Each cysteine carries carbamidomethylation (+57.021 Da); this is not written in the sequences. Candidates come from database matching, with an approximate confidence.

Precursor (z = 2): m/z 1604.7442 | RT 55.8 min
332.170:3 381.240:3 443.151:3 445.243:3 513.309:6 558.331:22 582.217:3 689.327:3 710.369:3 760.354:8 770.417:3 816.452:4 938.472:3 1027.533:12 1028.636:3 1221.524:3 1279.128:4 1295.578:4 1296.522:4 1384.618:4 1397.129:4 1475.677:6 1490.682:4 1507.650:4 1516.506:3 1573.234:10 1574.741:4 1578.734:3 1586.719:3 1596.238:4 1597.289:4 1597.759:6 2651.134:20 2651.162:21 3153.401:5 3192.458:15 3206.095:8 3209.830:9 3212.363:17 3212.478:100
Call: M(ox)IALLPDWAPGYYSQGYSYQQAGNNDAAK
Match probability: 90%
PTMs: oxidation on M1
Calculated monoisotopic mass: 3207.4608 Da
Bond coverage: 7 of 28
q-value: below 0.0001
Precursor neutral mass: 3207.474 Da
Ion assignments: 689.33 = y(7)+ | 760.35 = y(8)+ | 2651.13 = y(24)+ | 332.17 = b(3)+ | 445.24 = b(4)+ | 558.33 = b(5)+ | 770.42 = b(7)+ | 1027.53 = b(9)+ | 938.47 = b(8)-H2O+ | 1596.24 = p-NH3++

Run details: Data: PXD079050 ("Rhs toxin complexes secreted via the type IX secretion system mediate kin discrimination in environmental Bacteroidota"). The material is from Chryseobacterium nematophagum. Sample details: material: culture supernatant (secreted proteins); time: overnight culture; extract: TCA precipitation. The proteins were cleaved with trypsin. MS instrument: timsTOF HT.